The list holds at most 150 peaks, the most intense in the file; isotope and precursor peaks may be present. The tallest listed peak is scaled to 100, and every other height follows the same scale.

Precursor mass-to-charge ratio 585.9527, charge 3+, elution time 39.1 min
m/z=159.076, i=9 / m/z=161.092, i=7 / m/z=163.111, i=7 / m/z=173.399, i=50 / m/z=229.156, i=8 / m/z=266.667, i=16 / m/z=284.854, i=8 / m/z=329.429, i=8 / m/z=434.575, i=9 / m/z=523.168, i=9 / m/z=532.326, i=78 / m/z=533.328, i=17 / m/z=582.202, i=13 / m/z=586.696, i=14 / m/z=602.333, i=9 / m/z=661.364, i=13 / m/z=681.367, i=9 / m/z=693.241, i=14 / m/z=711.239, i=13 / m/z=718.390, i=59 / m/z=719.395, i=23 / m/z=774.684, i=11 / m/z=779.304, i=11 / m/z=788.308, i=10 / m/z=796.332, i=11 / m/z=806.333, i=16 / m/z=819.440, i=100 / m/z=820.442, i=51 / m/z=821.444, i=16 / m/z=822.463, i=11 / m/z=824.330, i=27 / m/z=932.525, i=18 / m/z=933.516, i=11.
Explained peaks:
159.076,int(TG)
161.092,a2
266.667,y4++
523.168,int(DYDE)
532.326,y4
533.328,y4 13C
582.202,b5
661.364,y5
693.241,b6-H2O
711.239,b6
718.390,y6
719.395,y6 13C
806.333,b7-H2O
819.440,y7
820.442,y7 13C
821.444,y7 13C2
824.330,b7
932.525,y8
Likeliest peptide: TSDYDELITGQ(deam)PIFR [99%]
Share of listed intensity explained: 73% | Cleavages seen: 7 of 14 | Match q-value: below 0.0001 | Observed mass: 1754.836 Da | Order taken from the database: T1-D5, P12-R15

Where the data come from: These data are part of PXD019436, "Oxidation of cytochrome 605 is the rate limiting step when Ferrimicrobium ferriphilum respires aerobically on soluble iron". The biological source of the sample is Ferrimicrobium acidiphilum DSM 19497. For digestion, trypsin was used. Acquisition: HCD on Orbitrap Fusion.